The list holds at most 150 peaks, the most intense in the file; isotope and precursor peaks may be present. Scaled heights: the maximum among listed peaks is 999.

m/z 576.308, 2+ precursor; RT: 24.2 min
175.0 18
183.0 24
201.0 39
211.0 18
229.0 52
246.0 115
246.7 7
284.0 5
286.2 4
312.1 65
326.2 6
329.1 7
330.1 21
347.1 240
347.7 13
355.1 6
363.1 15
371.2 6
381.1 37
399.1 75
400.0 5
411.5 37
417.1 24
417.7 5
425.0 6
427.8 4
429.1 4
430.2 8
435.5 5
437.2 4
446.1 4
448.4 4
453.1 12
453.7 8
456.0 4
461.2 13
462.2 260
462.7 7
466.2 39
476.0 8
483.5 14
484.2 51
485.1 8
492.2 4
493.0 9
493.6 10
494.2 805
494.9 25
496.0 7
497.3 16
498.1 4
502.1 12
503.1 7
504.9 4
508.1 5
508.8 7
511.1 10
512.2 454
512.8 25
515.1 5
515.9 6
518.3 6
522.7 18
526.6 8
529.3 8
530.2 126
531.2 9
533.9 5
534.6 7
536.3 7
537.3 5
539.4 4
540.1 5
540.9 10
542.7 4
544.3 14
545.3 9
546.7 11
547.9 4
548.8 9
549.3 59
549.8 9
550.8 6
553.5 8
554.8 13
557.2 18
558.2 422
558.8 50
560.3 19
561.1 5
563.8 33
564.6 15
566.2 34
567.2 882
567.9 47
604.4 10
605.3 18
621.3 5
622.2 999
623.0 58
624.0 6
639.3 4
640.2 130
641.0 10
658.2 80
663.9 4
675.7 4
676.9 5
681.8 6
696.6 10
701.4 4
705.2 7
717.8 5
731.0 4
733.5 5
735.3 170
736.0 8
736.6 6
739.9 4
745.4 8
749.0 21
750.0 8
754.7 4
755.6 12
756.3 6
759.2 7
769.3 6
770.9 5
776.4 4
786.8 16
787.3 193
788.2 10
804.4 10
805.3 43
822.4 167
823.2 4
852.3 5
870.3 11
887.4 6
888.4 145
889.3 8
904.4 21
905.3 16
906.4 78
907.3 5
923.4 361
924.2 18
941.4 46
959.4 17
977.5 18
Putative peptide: DYSKQIELR, probability 0.90
PTMs: none
Molecular formula: C50H82N14O17
Theoretical neutral mass: 1150.5982 Da
Share of listed intensity explained: 44%
Cleavages seen: 3 of 8
Protein: Centrosomal protein of 135 kDa (CEP135, Q66GS9)
Location: 229-237
Organism: Homo sapiens
Measured neutral mass: 1150.601 Da
Fragment matches:
y3 +ELR	417.1
y4 +I	530.2
y5 +Q	658.2
b4	494.2
b5 +Q	622.2
b6 +I	735.3
y5-H2O	640.2
a4	466.2
precursor-H2O 2+	567.2
y4 isotope	531.2

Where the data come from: Taxon: Homo sapiens. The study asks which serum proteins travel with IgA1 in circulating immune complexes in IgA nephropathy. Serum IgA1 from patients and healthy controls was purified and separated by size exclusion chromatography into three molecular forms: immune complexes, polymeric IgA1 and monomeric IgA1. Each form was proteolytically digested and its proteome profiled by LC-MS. The proteins had been digested by trypsin. Note that the instrument was LTQ Orbitrap Velos. Fragment tolerance: 0.5 m/z.